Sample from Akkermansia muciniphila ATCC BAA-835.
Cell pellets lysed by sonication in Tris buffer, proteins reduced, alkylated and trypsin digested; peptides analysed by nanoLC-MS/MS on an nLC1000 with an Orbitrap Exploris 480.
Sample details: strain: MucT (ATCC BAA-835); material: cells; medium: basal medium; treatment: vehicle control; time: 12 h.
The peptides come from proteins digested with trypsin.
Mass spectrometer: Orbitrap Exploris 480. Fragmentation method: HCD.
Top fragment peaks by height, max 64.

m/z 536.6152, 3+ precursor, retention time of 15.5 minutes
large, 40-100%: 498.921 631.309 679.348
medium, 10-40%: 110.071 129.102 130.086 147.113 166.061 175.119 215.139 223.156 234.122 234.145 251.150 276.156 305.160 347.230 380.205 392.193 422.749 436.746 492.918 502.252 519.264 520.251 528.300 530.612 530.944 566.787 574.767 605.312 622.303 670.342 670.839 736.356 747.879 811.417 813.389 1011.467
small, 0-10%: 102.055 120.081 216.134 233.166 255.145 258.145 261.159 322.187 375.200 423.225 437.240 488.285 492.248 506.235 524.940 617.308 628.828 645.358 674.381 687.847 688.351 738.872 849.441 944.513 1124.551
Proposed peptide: LHTRHNLMEELSK - confident
Chemical formula: C68H114N22O21S
Calculated mass: 1606.8250 Da
Mass error: -0.7 ppm
Bonds covered: 11 of 12
Protein: Signal recognition particle-docking protein FtsY (Amuc_0425, B2UNF1)
Protein's organism: Akkermansia muciniphila
Measured neutral mass: 1606.824 Da
Order taken from the database: R4-H5
Peaks accounted for:
147.113	y1
234.145	y2
347.230	y3
605.312	y5
736.356	y6
849.441	y7
628.828	y10^2
679.348	y11^2
747.879	y12^2
498.921	y12^3
251.150	b2
645.358	b5
380.205	b6^2
436.746	b7^2
566.787	b9^2
631.309	b10^2
687.847	b11^2
129.102	y1-18
130.086	y1-17
216.134	y2-18
670.342	y11-18^2
670.839	y11-17^2
738.872	y12-18^2
622.303	b10-18^2
223.156	a2
530.612	prec-18^3
530.944	prec-17^3
102.055	imm(E)
110.071	imm(H)
688.351	b11^2 13C